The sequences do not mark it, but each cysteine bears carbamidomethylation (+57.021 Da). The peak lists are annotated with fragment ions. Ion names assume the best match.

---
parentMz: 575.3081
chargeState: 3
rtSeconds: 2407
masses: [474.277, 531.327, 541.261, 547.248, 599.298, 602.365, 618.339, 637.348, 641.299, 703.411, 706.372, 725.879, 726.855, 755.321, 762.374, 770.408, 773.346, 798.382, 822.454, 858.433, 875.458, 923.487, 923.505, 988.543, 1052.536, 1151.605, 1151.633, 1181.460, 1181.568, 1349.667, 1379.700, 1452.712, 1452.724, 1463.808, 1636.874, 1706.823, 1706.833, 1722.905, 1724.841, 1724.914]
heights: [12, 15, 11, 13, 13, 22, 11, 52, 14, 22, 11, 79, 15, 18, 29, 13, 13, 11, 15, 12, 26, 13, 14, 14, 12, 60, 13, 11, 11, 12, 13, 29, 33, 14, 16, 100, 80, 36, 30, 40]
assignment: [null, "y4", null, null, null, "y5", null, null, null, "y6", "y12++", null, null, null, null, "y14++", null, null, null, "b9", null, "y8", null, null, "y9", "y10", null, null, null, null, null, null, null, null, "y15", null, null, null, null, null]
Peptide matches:
* SPGAFLVEGYTAEVKR	secure
Mods: none
Elemental formula: C78H122N20O24
Theoretical neutral mass: 1722.8941 Da
Backbone bonds with an ion: 10 of 15
Protein's organism: Chryseobacterium nematophagum
Probably co-isolated: FKAEVYILSKEEGGR, charge 3, m/z 575.97; its peaks: y5 547.248, y7 762.374, y8 875.458, y9 988.543

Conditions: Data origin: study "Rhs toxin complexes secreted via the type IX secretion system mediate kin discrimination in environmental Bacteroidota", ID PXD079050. Source organism: Chryseobacterium nematophagum. Recorded for this sample: material: culture supernatant (secreted proteins); genotype: wild type; time: overnight culture; extract: TCA precipitation. Digestion enzyme: trypsin. The experiment used timsTOF HT as its mass spectrometer.